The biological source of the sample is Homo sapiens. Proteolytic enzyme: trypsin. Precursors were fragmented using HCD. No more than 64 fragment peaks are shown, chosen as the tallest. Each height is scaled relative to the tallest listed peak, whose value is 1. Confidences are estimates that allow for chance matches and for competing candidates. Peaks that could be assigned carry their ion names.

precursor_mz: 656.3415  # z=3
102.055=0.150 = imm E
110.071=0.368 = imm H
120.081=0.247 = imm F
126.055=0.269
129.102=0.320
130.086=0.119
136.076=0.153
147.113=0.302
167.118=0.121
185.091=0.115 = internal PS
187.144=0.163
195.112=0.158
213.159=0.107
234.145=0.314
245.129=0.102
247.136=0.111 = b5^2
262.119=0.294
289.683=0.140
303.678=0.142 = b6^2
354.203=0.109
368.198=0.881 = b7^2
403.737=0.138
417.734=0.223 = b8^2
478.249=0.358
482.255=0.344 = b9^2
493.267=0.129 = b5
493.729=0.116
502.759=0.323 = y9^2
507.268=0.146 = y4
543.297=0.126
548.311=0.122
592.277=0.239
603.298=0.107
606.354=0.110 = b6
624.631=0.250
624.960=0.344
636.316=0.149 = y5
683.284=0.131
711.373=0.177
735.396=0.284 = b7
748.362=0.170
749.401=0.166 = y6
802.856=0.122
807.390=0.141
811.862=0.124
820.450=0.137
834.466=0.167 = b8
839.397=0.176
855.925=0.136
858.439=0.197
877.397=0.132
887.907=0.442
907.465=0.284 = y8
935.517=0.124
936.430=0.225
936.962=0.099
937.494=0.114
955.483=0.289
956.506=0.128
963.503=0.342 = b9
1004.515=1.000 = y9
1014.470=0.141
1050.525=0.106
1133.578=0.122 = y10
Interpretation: ARAHGLEVEPSALEQGFR
Assignment confidence: 0.99
Other possibilities: none close
Modified residues: none
Elemental formula: C85H135N27O27
Monoisotopic mass: 1966.0021 Da
Bond coverage: 9 of 17
Taxon: Homo sapiens